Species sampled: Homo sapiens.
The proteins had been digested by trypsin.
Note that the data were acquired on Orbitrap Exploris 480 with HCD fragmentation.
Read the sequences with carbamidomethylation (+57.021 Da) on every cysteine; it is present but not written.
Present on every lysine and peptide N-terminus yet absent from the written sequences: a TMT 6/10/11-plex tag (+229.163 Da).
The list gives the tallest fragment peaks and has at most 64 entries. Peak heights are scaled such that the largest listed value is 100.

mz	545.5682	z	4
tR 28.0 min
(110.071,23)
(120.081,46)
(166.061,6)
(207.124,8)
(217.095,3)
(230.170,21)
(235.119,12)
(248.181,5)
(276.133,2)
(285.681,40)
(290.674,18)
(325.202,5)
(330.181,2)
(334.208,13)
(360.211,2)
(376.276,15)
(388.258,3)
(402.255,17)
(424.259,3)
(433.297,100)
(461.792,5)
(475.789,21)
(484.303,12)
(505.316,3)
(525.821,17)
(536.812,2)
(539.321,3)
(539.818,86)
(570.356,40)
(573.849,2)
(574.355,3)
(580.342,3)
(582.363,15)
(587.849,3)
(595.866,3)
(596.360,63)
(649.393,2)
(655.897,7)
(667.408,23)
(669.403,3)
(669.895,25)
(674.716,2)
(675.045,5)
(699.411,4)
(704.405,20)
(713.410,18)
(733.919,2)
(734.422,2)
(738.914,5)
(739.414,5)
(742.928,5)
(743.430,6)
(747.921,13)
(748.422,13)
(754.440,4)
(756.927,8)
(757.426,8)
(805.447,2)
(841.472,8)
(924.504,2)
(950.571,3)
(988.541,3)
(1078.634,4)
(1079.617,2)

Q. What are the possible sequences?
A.
* SKEFQLFSSPHGK: very strong

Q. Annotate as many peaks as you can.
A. 110.07: imm(H), 120.08: imm(F), 207.12: internal PH-CO, 230.17: tag ion, 235.12: internal PH, 276.13: internal FQ, 285.68: y3^2+, 330.18: y7^3+, 334.21: y4^2+, 376.28: y1, 402.26: b3^2+, 433.30: y2, 475.79: b4^2+, 539.82: b5^2+, 570.36: y3, 587.85: b6-NH3^2+, 596.36: b6^2+, 649.39: y4-H2O, 667.41: y4, 669.90: b7^2+, 704.41: b8-H2O^2+, 713.41: b8^2+, 747.92: b9-H2O^2+, 748.42: b9-H2O^2+ M+1, 754.44: y5, 756.93: b9^2+, 757.43: b9^2+ M+1, 805.45: b10^2+, 841.47: y6, 950.57: b4, 988.54: y7, 1078.63: b5

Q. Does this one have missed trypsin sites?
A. No cut occurred after K2, so the count is 1.

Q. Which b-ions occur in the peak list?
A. b3, b4, b5, b6, b7, b8, b9 and b10.

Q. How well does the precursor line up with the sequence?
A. The calculated m/z equals 545.5674; accordingly, the error equals +1.4 ppm.